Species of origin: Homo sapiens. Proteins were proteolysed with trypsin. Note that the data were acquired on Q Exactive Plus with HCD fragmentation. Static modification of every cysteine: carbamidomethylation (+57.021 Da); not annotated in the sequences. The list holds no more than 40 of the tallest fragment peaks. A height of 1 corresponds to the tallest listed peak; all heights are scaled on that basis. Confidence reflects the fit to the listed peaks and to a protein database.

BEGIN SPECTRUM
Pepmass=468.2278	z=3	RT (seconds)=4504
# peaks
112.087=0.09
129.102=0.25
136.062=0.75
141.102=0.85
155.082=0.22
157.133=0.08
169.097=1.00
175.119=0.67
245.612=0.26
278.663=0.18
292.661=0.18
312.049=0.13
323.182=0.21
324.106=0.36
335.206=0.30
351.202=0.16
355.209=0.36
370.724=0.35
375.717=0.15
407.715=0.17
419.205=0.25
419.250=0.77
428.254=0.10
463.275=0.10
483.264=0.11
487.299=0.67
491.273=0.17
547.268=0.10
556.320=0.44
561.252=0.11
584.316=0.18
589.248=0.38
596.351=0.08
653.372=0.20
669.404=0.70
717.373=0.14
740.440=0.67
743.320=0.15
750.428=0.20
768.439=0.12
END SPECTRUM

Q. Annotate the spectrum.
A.
immonium R-NH3 112.087
y1+ 175.119
b3-H3PO4+ 323.182
b2+ 324.106
y3-CH4SO+ 355.209
y7-CH4SO++ 375.717
y7++ 407.715
y3+ 419.205
y4-CH4SO+ 483.264
b5-H3PO4+ 491.273
y4+ 547.268
a5+ 561.252
b5+ 589.248
y5-CH4SO+ 596.351
y6-CH4SO+ 653.372
y6+ 717.373
b7+ 743.320
y7-CH4SO+ 750.428

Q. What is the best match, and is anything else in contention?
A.
- RS[+79.9663]PPAPGLQPM[+15.9949]R	99%

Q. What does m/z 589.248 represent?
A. m/z: 589.248 | Ion: b5+ | Description: the first 5 residues (RSPPA), charge 1+

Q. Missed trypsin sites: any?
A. 1 found, after R1.